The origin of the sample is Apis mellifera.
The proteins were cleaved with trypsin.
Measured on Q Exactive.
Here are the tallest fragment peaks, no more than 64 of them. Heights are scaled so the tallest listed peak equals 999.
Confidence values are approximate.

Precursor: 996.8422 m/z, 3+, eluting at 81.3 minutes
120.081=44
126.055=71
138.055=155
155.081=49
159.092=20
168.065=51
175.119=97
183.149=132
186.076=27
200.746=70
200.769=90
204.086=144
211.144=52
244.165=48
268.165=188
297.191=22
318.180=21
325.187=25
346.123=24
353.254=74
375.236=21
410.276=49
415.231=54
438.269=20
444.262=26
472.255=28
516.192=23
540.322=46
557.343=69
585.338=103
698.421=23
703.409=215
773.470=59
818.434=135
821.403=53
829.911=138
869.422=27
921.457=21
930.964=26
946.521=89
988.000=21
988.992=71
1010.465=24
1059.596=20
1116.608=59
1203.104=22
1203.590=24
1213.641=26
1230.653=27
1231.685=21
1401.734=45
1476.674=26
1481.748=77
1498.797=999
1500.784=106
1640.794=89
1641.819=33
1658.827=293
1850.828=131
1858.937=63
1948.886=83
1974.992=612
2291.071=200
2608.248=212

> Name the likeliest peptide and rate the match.
LGPLGFLSTEDTVC(+57.02)PGNNGLKDQSLSIR
Confidence: confident

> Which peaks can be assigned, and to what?
120.081 is Imm-F; 155.081 is int GP; 175.119 is y1; 183.149 is int PL-CO; 211.144 is int PL; 268.165 is b3; 318.180 is int LGF; 325.187 is int GPLG; 346.123 is int TED; 375.236 is y3; 410.276 is a5; 415.231 is int PLGF; 438.269 is b5; 557.343 is y5-H2O; 585.338 is b6; 698.421 is b7; 703.409 is y6; 818.434 is y7; 821.403 is y15-NH3++; 829.911 is y15++; 921.457 is y17-NH3++; 946.521 is y8; 1059.596 is y9; 1213.641 is y11-NH3; 1401.734 is y13; 1481.748 is y14-NH3; 1498.797 is y14; 1640.794 is y15-H2O; 1641.819 is y15-NH3; 1658.827 is y15; 1858.937 is y17; 2291.071 is y21; 2608.248 is y24

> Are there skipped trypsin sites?
The sequence shows 1: after K21.

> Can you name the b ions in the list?
b3, b5, b6 and b7.

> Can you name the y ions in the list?
y1, y3, y6, y7, y8, y9, y13, y14, y15, y17, y21 and y24.